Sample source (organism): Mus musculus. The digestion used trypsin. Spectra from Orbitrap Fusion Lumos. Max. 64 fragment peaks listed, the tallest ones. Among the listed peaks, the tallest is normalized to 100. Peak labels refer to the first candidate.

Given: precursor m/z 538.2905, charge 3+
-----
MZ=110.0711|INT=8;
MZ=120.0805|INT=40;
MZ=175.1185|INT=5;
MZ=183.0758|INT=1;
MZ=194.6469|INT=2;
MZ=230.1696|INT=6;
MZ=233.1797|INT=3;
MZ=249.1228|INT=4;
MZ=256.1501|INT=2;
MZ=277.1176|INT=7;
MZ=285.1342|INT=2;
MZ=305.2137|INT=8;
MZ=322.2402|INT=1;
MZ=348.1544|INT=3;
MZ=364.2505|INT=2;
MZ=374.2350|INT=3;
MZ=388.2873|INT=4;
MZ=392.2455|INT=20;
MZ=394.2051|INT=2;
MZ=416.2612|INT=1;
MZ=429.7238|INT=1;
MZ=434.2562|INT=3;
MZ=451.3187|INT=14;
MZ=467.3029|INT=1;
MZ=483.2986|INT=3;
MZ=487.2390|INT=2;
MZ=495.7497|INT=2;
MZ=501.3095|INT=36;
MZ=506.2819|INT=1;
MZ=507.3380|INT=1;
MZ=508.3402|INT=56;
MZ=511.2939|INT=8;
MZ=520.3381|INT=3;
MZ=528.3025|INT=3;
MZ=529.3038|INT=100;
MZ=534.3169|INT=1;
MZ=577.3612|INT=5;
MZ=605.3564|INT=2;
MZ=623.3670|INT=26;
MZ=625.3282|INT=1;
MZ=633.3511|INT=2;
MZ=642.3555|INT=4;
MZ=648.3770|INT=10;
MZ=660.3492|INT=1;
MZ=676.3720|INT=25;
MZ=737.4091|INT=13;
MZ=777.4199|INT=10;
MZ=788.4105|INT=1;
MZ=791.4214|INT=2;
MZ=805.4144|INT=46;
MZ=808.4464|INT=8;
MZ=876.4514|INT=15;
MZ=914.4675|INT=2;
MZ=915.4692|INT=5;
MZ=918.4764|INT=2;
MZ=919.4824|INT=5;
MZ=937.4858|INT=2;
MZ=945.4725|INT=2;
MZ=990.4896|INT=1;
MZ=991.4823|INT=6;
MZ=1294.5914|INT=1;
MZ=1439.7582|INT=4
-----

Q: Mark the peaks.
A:
H immonium 110.0711
F immonium 120.0805
int(FE-CO) 249.1228
b_2-H2O(2+) 256.1501
int(FE) 277.1176
int(HF) 285.1342
intact tag 305.2137
int(FEA) 348.1544
a_1 364.2505
b_1 392.2455
b_4-H2O(2+) 394.2051
b_5-H2O(2+) 429.7238
y_1 451.3187
b_6-NH3(2+) 487.2390
b_6(2+) 495.7497
a_2 501.3095
y_2 508.3402
b_2-H2O 511.2939
b_2 529.3038
y_3-H2O 605.3564
y_3 623.3670
a_3 648.3770
b_3 676.3720
y_4 737.4091
a_4 777.4199
y_5-NH3 791.4214
b_4 805.4144
y_5 808.4464
b_5 876.4514
y_6-H2O 919.4824
y_6 937.4858
b_6 990.4896

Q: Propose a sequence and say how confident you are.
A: (+304.21)-SHFEANN(+0.98)GK(+304.21) [99%]

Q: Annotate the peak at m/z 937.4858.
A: The signal at m/z 937.4858 corresponds to y_6, namely the last 6 residues (EANNGK), charge 1+.

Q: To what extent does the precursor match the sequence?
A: The calculated m/z is 538.2907, so the error is -0.3 ppm.